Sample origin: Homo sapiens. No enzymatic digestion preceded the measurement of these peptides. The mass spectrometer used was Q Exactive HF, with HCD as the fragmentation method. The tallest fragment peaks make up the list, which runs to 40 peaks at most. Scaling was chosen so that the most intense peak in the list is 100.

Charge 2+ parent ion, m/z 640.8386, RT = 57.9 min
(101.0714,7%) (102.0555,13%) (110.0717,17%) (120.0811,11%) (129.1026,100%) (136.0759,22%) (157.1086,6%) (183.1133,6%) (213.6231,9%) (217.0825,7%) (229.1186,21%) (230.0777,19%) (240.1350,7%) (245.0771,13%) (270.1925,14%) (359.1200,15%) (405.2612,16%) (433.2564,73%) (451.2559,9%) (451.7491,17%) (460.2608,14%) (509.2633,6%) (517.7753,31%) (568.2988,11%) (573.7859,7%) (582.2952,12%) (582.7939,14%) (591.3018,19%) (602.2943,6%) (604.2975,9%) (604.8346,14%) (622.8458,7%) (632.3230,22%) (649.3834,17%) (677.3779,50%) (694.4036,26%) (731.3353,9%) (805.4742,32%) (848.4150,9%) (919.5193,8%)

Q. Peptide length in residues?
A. Residue count: 10.

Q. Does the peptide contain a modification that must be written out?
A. No modification to report.

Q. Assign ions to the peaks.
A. y5 = 604.2975; y7 = 848.4150; b2 = 270.1925; b3 = 433.2564; b5 = 677.3779; b6 = 805.4742; b7 = 919.5193; b7^2 = 460.2608; b8^2 = 517.7753; b9^2 = 582.2952; y2-H2O = 229.1186; b7-H2O^2 = 451.2559; b7-NH3^2 = 451.7491; b8-NH3^2 = 509.2633; b9-NH3^2 = 573.7859; a3 = 405.2612; a5 = 649.3834; precursor-NH3^2 = 632.3230; int DE-CO = 217.0825; int ND = 230.0777; int DE = 245.0771; int NDE = 359.1200; int PFKND = 602.2943; int PFKNDE = 731.3353; imm. E = 102.0555; imm. F = 120.0811; imm. Y = 136.0759; b9^2 13C = 582.7939

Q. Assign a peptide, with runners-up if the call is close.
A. RLYPFKNDEV
Reliability: 0.99

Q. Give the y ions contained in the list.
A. y5 and y7.

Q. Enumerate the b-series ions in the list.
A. b2, b3, b5, b6, b7, b8 and b9.

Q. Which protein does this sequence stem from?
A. Smad nuclear-interacting protein 1 (SNIP1, Q8TAD8), residues 260 to 269.

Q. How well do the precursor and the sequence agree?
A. Referenced to the computed m/z of 640.8353, the error is +5.1 ppm.